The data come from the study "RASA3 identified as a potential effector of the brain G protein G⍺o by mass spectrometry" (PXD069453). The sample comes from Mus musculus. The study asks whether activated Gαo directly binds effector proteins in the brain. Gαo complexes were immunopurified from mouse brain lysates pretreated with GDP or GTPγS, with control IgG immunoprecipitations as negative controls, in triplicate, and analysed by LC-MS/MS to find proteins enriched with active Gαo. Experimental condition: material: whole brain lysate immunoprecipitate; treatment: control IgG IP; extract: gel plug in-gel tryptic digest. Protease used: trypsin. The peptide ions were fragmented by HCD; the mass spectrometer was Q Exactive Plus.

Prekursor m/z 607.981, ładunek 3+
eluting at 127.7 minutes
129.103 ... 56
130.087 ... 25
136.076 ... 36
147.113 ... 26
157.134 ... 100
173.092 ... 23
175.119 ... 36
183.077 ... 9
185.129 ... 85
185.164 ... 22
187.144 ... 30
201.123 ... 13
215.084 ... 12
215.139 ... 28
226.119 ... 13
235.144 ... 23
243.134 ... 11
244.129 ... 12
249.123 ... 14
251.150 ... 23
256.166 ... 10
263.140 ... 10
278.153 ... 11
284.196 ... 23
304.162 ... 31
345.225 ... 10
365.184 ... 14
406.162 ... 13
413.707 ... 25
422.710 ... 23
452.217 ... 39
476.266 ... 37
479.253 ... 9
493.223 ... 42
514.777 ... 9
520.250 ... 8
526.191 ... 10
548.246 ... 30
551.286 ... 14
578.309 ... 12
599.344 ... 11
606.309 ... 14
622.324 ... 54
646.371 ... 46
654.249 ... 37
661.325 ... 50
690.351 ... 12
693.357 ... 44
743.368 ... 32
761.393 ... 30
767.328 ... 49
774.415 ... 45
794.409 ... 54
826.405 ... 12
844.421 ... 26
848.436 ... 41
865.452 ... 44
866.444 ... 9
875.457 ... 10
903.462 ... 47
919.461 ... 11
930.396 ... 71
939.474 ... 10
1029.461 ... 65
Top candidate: C[Pyro-carbamidomethyl]VIHIHTLATAAVSSMK [0.70]
Peak identities:
129.103,y1-H2O+
130.087,y1-NH3+
147.113,y1+
215.084,a2+
226.119,internal ATA-H2O
244.129,internal ATA
278.153,y2+
365.184,y3+
413.707,b7-H2O++
422.710,b7++
452.217,y4+
479.253,b8++
493.223,b4+
514.777,b9++
551.286,y5+
578.309,a5+
606.309,b5+
622.324,y6+
693.357,y7+
743.368,b6+
794.409,y8+
826.405,b7-H2O+
844.421,b7+
865.452,y9+